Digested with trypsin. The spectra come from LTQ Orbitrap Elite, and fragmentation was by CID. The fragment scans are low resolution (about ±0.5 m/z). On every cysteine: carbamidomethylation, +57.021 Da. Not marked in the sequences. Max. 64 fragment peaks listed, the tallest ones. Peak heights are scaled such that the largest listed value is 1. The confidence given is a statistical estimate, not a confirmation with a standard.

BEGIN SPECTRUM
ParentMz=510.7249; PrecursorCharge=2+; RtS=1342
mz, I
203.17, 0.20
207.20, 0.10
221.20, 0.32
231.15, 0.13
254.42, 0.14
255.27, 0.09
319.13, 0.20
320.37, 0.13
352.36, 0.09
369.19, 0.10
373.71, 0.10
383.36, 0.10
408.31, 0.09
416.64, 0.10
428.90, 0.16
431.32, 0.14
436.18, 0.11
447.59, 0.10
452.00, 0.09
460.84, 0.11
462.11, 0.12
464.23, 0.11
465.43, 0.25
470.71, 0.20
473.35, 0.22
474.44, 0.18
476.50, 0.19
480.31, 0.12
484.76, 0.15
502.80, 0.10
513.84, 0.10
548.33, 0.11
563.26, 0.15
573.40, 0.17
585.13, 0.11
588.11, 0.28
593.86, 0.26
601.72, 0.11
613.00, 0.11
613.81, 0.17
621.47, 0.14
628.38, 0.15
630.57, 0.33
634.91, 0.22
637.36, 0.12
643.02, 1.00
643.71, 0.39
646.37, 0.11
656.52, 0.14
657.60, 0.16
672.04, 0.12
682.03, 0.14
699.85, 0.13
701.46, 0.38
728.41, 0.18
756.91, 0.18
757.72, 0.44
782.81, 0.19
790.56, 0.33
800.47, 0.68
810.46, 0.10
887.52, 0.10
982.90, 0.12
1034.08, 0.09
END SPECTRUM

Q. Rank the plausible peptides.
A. TEPGSSAAVSD
Est. probability: 0.98
Close rivals: none found

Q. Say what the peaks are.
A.
y2	221.20
y9	790.56
b2	231.15
b7	630.57
b8	701.46
b9	800.47
b10	887.52
a2 or y2-H2O	203.17